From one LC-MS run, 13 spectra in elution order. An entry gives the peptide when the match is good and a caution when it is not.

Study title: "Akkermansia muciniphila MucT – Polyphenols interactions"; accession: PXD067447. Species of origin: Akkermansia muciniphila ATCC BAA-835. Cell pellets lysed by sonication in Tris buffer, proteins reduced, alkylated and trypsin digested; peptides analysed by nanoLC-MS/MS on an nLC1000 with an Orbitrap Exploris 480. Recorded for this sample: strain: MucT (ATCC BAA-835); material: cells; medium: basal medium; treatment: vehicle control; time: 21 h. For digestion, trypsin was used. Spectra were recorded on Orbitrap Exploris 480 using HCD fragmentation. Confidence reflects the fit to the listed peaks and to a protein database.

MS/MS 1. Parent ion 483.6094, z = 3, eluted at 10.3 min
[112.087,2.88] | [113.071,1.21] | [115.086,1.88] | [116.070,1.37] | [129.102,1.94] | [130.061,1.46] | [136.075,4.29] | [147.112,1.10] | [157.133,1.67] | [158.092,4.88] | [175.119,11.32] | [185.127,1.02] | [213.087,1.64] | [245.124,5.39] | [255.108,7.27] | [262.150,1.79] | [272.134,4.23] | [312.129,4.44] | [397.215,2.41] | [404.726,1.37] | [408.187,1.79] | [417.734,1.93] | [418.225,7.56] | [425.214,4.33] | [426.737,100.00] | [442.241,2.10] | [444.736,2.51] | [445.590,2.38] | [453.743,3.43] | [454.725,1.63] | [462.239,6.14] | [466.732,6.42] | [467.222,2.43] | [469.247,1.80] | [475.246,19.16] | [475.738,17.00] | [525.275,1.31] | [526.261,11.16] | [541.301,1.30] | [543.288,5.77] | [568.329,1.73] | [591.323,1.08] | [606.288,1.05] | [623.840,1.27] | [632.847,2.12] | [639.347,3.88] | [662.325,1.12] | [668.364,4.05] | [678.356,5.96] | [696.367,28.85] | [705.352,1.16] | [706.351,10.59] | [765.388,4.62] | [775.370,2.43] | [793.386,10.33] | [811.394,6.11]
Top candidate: LAEYQEKAQKLK (fairly high)
Matched intensity: 5%
From protein: Type II secretion system protein (Amuc_1584, B2ULL7)
Location: 164-175
Species: Akkermansia muciniphila
Fragment assignments: 147.112 -> y1, 568.329 -> y9++, 632.847 -> y10++, 668.364 -> y11++, 185.127 -> b2, 129.102 -> y1-H2O, 623.840 -> y10-H2O++, 157.133 -> a2, 136.075 -> immonium Y
Looks chimeric with: DRGLTYSR [z=2] - 175.119 -> y1, 262.150 -> y2, 272.134 -> b2, 425.214 -> y3, 442.241 -> b4, 526.261 -> y4, 543.288 -> b5, 639.347 -> y5, 696.367 -> y6, 706.351 -> b6, 793.386 -> b7

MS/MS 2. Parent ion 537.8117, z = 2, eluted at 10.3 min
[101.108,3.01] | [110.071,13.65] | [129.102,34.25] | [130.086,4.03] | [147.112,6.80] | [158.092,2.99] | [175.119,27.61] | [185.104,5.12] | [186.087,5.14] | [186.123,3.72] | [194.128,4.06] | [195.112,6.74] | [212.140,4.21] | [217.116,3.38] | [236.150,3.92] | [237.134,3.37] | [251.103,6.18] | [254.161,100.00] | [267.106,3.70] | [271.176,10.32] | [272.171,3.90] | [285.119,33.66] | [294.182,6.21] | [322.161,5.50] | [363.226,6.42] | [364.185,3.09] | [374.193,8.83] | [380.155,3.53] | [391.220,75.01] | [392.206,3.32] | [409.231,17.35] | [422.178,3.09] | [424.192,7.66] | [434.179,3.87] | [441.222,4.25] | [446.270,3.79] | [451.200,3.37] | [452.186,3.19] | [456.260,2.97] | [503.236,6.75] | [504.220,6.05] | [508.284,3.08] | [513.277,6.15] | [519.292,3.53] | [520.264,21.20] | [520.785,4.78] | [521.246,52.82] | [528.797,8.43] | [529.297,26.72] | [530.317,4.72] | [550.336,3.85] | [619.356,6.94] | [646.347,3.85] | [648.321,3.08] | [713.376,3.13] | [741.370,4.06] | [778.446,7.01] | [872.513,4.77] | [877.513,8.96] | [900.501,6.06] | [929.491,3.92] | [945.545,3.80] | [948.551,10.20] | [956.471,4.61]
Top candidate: KGNRPSFIR (fairly high)
Matched intensity: 16%
From protein: D-aminoacyl-tRNA deacylase (dtd, B2UQS5)
Location: 87-95
Species: Akkermansia muciniphila
Fragment assignments: 175.119 -> y1, 619.356 -> y5, 186.123 -> b2, 456.260 -> b4, 900.501 -> b8, 158.092 -> y1-NH3, 271.176 -> y2-NH3, 929.491 -> y8-NH3, 101.108 -> a1, 272.171 -> a3, 528.797 -> precursor-H2O++, 529.297 -> precursor-NH3++

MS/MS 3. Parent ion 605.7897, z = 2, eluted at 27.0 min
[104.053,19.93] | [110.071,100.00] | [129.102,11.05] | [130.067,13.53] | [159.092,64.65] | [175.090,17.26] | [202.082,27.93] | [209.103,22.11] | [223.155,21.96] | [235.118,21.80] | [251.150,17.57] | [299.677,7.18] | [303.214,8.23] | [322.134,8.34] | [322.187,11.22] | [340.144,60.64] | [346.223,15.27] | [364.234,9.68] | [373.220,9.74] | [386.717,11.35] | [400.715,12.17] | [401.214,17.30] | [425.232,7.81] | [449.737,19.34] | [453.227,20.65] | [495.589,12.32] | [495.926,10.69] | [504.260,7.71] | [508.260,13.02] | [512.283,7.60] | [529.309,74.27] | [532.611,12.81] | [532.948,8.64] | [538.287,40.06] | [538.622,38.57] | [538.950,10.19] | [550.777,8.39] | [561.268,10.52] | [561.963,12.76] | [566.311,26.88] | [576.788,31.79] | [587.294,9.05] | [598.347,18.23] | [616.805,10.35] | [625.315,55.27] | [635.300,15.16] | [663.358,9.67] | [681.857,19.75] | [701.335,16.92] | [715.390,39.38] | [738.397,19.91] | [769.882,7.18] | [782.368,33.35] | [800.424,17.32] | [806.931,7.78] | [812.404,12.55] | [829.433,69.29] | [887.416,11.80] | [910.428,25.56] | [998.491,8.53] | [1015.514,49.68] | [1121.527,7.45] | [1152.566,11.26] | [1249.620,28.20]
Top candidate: SNVQFMMPTR (fairly high)
Matched intensity: 10%
From protein: GreA/GreB family elongation factor (Amuc_0531, B2UNZ9)
Location: 146-155
Species: Akkermansia muciniphila
Fragment assignments: 373.220 -> y3, 504.260 -> y4, 635.300 -> y5, 782.368 -> y6, 910.428 -> y7, 202.082 -> b2, 104.053 -> immonium M
Looks chimeric with: MAHILPHWNWPERK [z=3] - 303.214 -> y2, 340.144 -> b3, 453.227 -> b4, 529.309 -> y4, 566.311 -> b5, 715.390 -> y5, 800.424 -> b7, 829.433 -> y6, 1015.514 -> y7, 1152.566 -> y8, 1249.620 -> y9

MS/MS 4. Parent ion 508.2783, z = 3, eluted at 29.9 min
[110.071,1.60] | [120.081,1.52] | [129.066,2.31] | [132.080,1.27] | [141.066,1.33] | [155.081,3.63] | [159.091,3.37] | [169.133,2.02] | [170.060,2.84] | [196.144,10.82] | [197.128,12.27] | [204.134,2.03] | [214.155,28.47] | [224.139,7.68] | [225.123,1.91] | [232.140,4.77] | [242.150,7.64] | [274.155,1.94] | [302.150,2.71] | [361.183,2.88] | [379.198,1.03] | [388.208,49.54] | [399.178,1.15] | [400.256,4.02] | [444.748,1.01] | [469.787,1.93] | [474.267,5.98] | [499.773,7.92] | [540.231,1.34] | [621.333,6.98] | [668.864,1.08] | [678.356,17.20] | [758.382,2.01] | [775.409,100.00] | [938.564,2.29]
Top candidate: WFNHPGLTGLPVGK (fairly high)
Matched intensity: 6%
From protein: Redoxin domain protein (Amuc_0260, B2UMF4)
Location: 413-426
Species: Akkermansia muciniphila
Fragment assignments: 204.134 -> y2, 400.256 -> y4, 938.564 -> y10, 469.787 -> y10++, 668.864 -> y13++, 110.071 -> immonium H, 120.081 -> immonium F, 159.091 -> immonium W
Looks chimeric with: QLPGFLEGR [z=2] - 232.140 -> y2, 242.150 -> b2, 361.183 -> y3, 474.267 -> y4, 621.333 -> y5, 678.356 -> y6, 775.409 -> y7

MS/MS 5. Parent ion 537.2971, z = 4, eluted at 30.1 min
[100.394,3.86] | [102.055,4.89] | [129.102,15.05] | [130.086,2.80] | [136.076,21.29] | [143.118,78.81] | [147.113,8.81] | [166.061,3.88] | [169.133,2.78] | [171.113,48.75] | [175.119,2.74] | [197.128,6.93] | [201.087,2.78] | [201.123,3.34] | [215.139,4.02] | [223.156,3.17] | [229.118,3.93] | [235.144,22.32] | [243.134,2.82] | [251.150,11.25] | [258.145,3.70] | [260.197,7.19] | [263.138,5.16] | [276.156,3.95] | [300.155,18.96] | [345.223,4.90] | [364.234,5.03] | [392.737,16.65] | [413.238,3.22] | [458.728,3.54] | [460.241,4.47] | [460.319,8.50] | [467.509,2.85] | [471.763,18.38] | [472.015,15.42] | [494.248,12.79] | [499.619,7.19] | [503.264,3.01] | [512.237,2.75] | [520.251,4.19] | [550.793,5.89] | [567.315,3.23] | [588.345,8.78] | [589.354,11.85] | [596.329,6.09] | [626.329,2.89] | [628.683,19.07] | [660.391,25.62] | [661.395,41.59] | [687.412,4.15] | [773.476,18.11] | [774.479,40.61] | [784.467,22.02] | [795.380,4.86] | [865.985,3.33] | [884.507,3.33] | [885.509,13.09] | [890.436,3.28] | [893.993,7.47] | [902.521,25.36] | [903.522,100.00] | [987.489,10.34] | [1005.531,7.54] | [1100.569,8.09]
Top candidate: YVPGSFERLEAIPVKDGLR (fairly high)
Matched intensity: 22%
From protein: Glycosyl hydrolase family 98 putative carbohydrate binding module (Amuc_1438, B2UKY7)
Location: 328-346
Species: Akkermansia muciniphila
Fragment assignments: 175.119 -> y1, 345.223 -> y3, 588.345 -> y5, 687.412 -> y6, 784.467 -> y7, 392.737 -> y7++, 893.993 -> y16++, 596.329 -> y16+++, 628.683 -> y17+++, 471.763 -> y17++++, 263.138 -> b2, 235.144 -> a2, 102.055 -> immonium E, 136.076 -> immonium Y, 472.015 -> y17++++ iso1
Looks chimeric with: AVELAESILK [z=2] - 147.113 -> y1, 171.113 -> b2, 260.197 -> y2, 300.155 -> b3, 413.238 -> b4, 589.354 -> y5, 660.391 -> y6, 773.476 -> y7, 902.521 -> y8

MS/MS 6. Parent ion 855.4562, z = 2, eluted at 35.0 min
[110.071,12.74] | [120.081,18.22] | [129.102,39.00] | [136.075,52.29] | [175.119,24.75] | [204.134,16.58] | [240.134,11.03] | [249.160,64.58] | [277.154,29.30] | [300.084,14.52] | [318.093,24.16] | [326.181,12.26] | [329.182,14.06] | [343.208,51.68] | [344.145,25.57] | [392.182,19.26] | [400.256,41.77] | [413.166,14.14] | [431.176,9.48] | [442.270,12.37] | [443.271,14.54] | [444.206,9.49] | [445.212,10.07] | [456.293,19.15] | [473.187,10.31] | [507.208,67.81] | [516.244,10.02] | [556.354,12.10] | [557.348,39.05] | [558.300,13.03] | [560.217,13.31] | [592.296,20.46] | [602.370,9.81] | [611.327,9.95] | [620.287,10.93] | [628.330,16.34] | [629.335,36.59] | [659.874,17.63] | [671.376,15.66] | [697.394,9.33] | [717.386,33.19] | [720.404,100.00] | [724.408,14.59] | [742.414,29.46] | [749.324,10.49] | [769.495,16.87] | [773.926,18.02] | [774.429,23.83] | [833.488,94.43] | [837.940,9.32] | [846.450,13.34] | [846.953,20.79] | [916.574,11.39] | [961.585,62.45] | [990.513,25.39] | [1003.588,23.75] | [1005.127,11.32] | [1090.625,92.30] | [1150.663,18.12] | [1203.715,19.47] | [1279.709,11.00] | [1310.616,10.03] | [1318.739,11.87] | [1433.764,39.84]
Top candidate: YLDDIEKLYTLPAR (high)
Matched intensity: 62%
From protein: Uncharacterized protein (Amuc_1945, B2UNP2)
Location: 495-508
Species: Akkermansia muciniphila
Fragment assignments: 175.119 -> y1, 343.208 -> y3, 456.293 -> y4, 720.404 -> y6, 833.488 -> y7, 961.585 -> y8, 1090.625 -> y9, 1203.715 -> y10, 1318.739 -> y11, 659.874 -> y11++, 1433.764 -> y12, 717.386 -> y12++, 773.926 -> y13++, 277.154 -> b2, 392.182 -> b3, 507.208 -> b4, 620.287 -> b5, 990.513 -> b8, 326.181 -> y3-NH3, 249.160 -> a2, 592.296 -> a5, 846.450 -> precursor-H2O++, 846.953 -> precursor-NH3++, 344.145 -> int. LDD, 473.187 -> int. DDIE, 136.075 -> immonium Y, 774.429 -> y13++ iso1
Looks chimeric with: DDSLEFSFGAKLPVGK [z=2] - 204.134 -> y2, 318.093 -> b3, 400.256 -> y4, 431.176 -> b4, 560.217 -> b5, 769.495 -> y8, 1003.588 -> y10, 1150.663 -> y11, 1279.709 -> y12

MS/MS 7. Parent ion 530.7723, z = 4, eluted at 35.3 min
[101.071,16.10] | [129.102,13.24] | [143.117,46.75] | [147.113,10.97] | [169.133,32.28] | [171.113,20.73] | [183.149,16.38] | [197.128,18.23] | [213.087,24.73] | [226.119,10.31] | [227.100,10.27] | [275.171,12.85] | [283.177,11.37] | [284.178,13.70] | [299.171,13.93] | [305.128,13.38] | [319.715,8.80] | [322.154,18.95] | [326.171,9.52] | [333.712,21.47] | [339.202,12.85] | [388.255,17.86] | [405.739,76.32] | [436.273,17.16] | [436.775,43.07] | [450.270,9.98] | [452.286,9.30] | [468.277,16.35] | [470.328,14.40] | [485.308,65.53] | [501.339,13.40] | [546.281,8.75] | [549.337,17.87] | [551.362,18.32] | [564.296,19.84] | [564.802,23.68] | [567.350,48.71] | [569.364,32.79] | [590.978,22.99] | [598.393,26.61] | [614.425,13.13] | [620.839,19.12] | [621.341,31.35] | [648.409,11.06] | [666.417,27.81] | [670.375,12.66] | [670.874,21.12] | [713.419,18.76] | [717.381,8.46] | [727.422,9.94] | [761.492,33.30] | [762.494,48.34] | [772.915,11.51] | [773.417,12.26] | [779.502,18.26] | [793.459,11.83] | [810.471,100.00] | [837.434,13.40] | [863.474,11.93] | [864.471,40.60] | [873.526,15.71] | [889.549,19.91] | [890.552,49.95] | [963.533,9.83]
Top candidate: WYPELEQMHLIDYKVR (fairly high)
Matched intensity: 8%
From protein: Citramalate synthase (Amuc_2039, B2UP78)
Location: 457-472
Species: Akkermansia muciniphila
Fragment assignments: 283.177 -> y4++, 793.459 -> y6, 772.915 -> y12++, 837.434 -> y13++, 590.978 -> y14+++, 322.154 -> a2, 101.071 -> immonium Q, 773.417 -> y12++ iso1
Looks chimeric with: EKIVVPIPDIPQLK [z=3] - 147.113 -> y1, 388.255 -> y3, 485.308 -> y4, 569.364 -> b5, 598.393 -> y5, 666.417 -> b6, 713.419 -> y6, 779.502 -> b7, 810.471 -> y7

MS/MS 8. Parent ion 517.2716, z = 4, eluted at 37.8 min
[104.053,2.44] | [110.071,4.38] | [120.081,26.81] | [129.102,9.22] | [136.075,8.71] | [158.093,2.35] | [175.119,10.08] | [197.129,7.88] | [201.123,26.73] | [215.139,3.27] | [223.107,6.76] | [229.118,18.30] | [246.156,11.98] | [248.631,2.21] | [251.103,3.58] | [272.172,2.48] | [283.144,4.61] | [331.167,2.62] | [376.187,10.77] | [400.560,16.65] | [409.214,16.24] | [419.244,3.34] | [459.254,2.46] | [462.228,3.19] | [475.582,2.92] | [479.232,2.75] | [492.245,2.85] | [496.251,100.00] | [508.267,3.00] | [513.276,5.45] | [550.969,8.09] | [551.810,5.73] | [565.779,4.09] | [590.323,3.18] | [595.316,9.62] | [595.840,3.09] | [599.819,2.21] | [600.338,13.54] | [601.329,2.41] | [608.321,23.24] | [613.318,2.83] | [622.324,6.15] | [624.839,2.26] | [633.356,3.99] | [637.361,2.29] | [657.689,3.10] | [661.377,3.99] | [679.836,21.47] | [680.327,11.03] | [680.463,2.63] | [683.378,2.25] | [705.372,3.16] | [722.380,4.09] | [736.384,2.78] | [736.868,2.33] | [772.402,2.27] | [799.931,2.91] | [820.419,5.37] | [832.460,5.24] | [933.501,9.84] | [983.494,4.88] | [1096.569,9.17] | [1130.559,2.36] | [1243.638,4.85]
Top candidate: DLFYTKKEFADLVSYAR (high)
Matched intensity: 59%
From protein: Beta-hexosaminidase Amuc_2136 (Amuc_2136, B2UPR7)
Location: 313-329
Species: Akkermansia muciniphila
Fragment assignments: 175.119 -> y1, 246.156 -> y2, 409.214 -> y3, 496.251 -> y4, 248.631 -> y4++, 595.316 -> y5, 613.318 -> y15+++, 229.118 -> b2, 376.187 -> b3, 513.276 -> b8++, 1243.638 -> b10, 622.324 -> b10++, 679.836 -> b11++, 736.384 -> b12++, 158.093 -> y1-NH3, 479.232 -> y4-NH3, 705.372 -> y12-NH3++, 820.419 -> b14-H2O++, 201.123 -> a2, 223.107 -> int. SY-CO, 251.103 -> int. SY, 120.081 -> immonium F, 136.075 -> immonium Y

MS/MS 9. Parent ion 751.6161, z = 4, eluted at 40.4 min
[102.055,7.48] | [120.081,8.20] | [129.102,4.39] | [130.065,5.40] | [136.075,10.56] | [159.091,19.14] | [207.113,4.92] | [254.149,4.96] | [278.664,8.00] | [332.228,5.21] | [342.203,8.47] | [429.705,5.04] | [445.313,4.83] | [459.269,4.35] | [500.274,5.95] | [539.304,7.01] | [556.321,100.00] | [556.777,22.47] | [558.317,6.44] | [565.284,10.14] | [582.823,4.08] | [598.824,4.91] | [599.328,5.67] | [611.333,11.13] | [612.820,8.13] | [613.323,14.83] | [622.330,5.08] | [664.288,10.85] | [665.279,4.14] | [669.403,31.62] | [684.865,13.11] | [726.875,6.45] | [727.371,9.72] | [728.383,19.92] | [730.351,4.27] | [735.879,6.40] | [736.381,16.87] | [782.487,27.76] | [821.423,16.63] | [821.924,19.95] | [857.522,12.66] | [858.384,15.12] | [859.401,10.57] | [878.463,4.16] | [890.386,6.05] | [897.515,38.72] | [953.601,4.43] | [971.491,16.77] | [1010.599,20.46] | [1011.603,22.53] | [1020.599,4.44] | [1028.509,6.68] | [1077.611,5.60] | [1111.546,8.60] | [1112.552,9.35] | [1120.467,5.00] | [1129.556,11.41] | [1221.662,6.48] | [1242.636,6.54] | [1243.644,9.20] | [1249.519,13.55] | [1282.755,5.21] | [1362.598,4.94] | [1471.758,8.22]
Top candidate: YICHFPETEEIWSFGSGYGGNALLGKK (high)
Matched intensity: 29%
From protein: Phosphoenolpyruvate carboxykinase [GTP] (pckG, B2URF0)
Location: 204-230
Species: Akkermansia muciniphila
Fragment assignments: 332.228 -> y3, 445.313 -> y4, 857.522 -> y9, 1020.599 -> y10, 1077.611 -> y11, 539.304 -> y11++, 582.823 -> y12++, 1221.662 -> y13, 611.333 -> y13++, 684.865 -> y14++, 728.383 -> y15++, 821.423 -> y16++, 664.288 -> b5, 890.386 -> b7, 1120.467 -> b9, 1249.519 -> b10, 1362.598 -> b11, 129.102 -> y1-H2O, 102.055 -> immonium E, 120.081 -> immonium F, 136.075 -> immonium Y, 159.091 -> immonium W, 821.924 -> y16++ iso1
Looks chimeric with: ATTDRANQIGTLLDILPGQVR [z=3] - 459.269 -> y4, 556.321 -> y5, 669.403 -> y6, 730.351 -> b7, 782.487 -> y7, 897.515 -> y8, 971.491 -> b9, 1010.599 -> y9, 1028.509 -> b10, 1129.556 -> b11, 1242.636 -> b12

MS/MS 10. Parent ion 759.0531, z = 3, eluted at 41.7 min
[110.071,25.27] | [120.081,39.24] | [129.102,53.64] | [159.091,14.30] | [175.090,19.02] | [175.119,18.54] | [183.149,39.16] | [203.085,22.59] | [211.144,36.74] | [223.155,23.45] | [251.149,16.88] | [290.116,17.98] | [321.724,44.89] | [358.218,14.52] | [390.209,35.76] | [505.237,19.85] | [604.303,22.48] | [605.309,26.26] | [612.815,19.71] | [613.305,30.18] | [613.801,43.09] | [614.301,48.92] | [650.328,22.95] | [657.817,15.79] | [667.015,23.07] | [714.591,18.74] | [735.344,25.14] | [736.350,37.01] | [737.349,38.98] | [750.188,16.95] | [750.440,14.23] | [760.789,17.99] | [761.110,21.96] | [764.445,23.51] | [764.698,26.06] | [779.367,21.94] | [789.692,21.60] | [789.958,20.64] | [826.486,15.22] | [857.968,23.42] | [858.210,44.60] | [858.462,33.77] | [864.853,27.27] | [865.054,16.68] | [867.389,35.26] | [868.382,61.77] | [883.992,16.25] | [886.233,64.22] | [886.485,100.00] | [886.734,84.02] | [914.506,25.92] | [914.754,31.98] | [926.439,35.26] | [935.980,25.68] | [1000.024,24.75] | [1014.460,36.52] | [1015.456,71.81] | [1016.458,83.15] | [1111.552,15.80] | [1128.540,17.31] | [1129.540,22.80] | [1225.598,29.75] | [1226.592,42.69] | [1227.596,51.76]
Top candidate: FEKGDIFVDLGKFEGVMTSR (fairly high)
Matched intensity: 13%
From protein: Transcription termination/antitermination protein NusA (nusA, B2UQQ4)
Location: 150-169
Species: Akkermansia muciniphila
Fragment assignments: 175.119 -> y1, 650.328 -> y6, 779.367 -> y7, 926.439 -> y8, 1111.552 -> y10, 612.815 -> y11++, 935.980 -> y17++, 1000.024 -> y18++, 667.015 -> y18+++, 604.303 -> y11-NH3++, 120.081 -> immonium F

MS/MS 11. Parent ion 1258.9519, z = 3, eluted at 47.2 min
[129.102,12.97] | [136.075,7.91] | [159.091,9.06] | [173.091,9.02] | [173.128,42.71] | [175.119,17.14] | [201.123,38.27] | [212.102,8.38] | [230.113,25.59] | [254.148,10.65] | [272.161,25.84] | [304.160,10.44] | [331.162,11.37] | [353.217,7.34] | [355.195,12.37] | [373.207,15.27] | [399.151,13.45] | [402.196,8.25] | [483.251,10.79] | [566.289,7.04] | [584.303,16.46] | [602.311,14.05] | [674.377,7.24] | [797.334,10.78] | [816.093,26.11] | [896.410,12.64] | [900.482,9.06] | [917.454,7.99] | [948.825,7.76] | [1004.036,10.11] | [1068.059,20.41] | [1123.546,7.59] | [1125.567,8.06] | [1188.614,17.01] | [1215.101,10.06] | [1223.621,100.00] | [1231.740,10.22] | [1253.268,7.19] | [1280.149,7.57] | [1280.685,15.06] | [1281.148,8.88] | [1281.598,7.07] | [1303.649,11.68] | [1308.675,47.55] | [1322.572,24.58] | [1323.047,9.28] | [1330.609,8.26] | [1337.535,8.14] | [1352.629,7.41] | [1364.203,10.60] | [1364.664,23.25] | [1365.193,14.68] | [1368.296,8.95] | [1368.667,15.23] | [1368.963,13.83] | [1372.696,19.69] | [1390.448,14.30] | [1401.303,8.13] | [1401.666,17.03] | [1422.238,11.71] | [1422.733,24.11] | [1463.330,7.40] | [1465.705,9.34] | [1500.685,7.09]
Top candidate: KAGAALVAAM[Oxidation]PESPATGEISLDEQGLQQVVADFDSSR (low)
Fragment assignments: 175.119 -> y1, 797.334 -> y7, 896.410 -> y8, 1123.546 -> y10, 1364.664 -> y12, 1281.598 -> y24++, 900.482 -> b10, 1465.705 -> b16-NH3, 1253.268 -> precursor-NH3+++

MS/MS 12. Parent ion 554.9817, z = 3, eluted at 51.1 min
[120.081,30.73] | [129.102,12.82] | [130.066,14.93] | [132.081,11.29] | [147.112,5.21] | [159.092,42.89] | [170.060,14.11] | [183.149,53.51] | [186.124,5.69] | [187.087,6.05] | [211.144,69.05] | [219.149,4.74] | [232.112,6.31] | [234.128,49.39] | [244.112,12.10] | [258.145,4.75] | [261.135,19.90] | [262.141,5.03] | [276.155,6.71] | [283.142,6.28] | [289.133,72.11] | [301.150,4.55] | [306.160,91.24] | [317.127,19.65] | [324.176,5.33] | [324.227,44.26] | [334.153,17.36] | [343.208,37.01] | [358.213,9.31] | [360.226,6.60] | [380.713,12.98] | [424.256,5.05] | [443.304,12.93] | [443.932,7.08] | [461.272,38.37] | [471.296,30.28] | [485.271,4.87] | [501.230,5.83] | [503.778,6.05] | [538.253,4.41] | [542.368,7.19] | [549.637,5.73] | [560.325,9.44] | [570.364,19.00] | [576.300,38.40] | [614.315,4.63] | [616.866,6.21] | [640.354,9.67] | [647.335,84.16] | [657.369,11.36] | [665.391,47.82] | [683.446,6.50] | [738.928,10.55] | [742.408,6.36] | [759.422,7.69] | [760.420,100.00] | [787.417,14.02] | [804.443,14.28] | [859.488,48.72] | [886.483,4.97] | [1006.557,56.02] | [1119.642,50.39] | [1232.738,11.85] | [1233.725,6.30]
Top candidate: WFPLLFVLADGKEK (high)
Matched intensity: 73%
From protein: Transcriptional regulator, MarR family with acetyltransferase activity (Amuc_0834, B2UQD2)
Location: 42-55
Species: Akkermansia muciniphila
Fragment assignments: 147.112 -> y1, 276.155 -> y2, 461.272 -> y4, 576.300 -> y5, 647.335 -> y6, 760.420 -> y7, 380.713 -> y7++, 859.488 -> y8, 1006.557 -> y9, 503.778 -> y9++, 1119.642 -> y10, 560.325 -> y10++, 616.866 -> y11++, 665.391 -> y12++, 443.932 -> y12+++, 738.928 -> y13++, 334.153 -> b2, 657.369 -> b5, 804.443 -> b6, 129.102 -> y1-H2O, 258.145 -> y2-H2O, 130.066 -> y2-NH3++, 742.408 -> y7-H2O, 306.160 -> a2, 183.149 -> int. PL-CO, 186.124 -> int. GK, 211.144 -> int. PL, 301.150 -> int. DGK, 324.227 -> int. PLL, 358.213 -> int. FPL, 360.226 -> int. LFV, 471.296 -> int. FPLL, 570.364 -> int. PLLFV, 683.446 -> int. PLLFVL, 120.081 -> immonium F, 159.092 -> immonium W

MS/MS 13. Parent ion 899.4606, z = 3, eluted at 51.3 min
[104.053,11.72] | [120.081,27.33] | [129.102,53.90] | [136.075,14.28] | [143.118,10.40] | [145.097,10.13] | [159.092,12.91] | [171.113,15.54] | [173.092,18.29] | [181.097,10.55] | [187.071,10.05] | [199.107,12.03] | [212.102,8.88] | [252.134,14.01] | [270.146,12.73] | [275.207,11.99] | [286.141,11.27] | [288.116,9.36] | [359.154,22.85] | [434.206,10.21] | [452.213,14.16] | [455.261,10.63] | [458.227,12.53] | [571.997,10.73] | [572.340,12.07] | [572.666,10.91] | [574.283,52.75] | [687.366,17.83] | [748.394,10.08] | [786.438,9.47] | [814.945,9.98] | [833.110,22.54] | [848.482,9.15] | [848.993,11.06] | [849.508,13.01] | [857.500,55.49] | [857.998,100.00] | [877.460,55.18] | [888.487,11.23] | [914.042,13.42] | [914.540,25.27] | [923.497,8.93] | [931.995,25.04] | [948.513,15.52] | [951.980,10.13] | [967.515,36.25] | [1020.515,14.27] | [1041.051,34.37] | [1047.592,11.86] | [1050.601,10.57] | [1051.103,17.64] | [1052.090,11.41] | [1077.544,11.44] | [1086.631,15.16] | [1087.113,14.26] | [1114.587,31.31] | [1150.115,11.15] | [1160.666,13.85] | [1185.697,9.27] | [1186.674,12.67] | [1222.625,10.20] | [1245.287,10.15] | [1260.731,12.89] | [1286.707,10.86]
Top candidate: MLWLLHGNLGSPADWKPVMDFLR (low)
Fragment assignments: 877.460 -> y7, 951.980 -> y17++, 1020.515 -> y18++, 1222.625 -> b11, 687.366 -> b13-NH3++, 104.053 -> immonium M, 120.081 -> immonium F, 159.092 -> immonium W